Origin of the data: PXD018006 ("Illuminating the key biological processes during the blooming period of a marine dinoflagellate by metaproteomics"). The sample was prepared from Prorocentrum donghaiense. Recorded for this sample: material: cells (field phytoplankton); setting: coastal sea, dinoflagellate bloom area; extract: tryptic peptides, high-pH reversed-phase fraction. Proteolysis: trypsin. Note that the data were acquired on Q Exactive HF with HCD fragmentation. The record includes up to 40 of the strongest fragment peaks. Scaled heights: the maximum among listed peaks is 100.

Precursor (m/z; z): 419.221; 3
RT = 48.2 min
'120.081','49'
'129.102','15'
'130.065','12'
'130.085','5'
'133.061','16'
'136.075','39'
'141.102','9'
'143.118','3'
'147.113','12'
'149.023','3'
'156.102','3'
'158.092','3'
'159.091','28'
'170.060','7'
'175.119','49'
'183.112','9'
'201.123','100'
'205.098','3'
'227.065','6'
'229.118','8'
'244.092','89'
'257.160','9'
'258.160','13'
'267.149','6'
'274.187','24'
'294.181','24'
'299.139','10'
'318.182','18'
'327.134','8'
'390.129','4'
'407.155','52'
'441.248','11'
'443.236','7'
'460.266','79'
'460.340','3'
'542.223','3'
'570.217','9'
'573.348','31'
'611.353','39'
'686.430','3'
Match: DQYYIIWVR, 99%
Modifications: none
Molecular formula: C61H86N14O15
Theoretical neutral mass: 1254.6397 Da
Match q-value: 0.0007
Protein match: Uncharacterized protein (PCOR1329_LOCUS52807, A0ABN9V283)
Protein positions: 584-592
Observed mass: 1254.641 Da
Residues the ladder does not order: D1-Q2
Matched peaks:
'120.081','49' "unassigned"
'129.102','15' "unassigned"
'130.065','12' "unassigned"
'130.085','5' "unassigned"
'133.061','16' "unassigned"
'136.075','39' "Y immonium"
'141.102','9' "unassigned"
'143.118','3' "unassigned"
'147.113','12' "unassigned"
'149.023','3' "unassigned"
'156.102','3' "unassigned"
'158.092','3' "y1-NH3"
'159.091','28' "W immonium"
'170.060','7' "unassigned"
'175.119','49' "y1"
'183.112','9' "unassigned"
'201.123','100' "unassigned"
'205.098','3' "unassigned"
'227.065','6' "b2-NH3"
'229.118','8' "unassigned"
'244.092','89' "b2"
'257.160','9' "y2-NH3"
'258.160','13' "unassigned"
'267.149','6' "unassigned"
'274.187','24' "y2"
'294.181','24' "unassigned"
'299.139','10' "int YY-CO"
'318.182','18' "unassigned"
'327.134','8' "int YY"
'390.129','4' "b3-NH3"
'407.155','52' "b3"
'441.248','11' "unassigned"
'443.236','7' "y3-NH3"
'460.266','79' "y3"
'460.340','3' "unassigned"
'542.223','3' "a4"
'570.217','9' "b4"
'573.348','31' "y4"
'611.353','39' "unassigned"
'686.430','3' "y5"